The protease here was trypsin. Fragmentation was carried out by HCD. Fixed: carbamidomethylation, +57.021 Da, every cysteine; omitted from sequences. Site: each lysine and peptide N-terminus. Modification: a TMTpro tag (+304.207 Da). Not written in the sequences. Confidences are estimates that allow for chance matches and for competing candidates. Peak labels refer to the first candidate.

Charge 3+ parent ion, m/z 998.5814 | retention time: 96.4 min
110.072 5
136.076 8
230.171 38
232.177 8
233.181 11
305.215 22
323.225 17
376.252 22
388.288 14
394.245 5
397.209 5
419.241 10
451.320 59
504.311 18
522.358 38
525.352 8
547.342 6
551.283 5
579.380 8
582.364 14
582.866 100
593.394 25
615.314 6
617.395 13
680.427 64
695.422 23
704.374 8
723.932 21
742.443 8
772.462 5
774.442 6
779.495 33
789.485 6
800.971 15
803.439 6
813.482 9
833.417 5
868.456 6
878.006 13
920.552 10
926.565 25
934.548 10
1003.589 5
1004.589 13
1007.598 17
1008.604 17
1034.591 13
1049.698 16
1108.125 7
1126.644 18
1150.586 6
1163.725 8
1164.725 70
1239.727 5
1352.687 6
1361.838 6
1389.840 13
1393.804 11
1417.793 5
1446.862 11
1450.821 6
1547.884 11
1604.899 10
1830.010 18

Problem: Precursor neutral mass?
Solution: Multiplying (m/z − 1.00728) by 3 gives a neutral mass of 2992.722 Da.

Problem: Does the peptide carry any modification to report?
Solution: None.

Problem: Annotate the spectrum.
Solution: cleaved tag 305.215 | b1 376.252 | int PGLE 397.209 | y1 451.320 | b2 504.311 | y2 522.358 | b4++ 525.352 | int PGPGLE 551.283 | b5++ 582.866 | y3 593.394 | int PGLEAF 615.314 | b3 617.395 | y4 680.427 | b7++ 695.422 | b8++ 723.932 | b9++ 772.462 | y13++ 774.442 | y5 779.495 | int QLKD 789.485 | b10++ 800.971 | b12++ 878.006 | y6 926.565 | b13++ 934.548 | b15++ 1034.591 | b4 1049.698 | b16++ 1108.125 | y8 1126.644 | b5 1164.725 | y9 1239.727 | a7 1361.838 | b7 1389.840 | y11 1393.804 | b8 1446.862 | y12 1450.821 | y13 1547.884 | y14 1604.899 | y16 1830.010

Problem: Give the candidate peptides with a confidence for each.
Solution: AQLKDPQGPGPGLEAFVSAAK, secure, 99%

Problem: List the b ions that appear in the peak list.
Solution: b1, b2, b3, b4, b5, b7, b8, b9, b10, b12, b13, b15 and b16.

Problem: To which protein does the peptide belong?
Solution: Nucleolar pre-ribosomal-associated protein 1 (URB1, O60287, Homo sapiens), residues 37 to 57.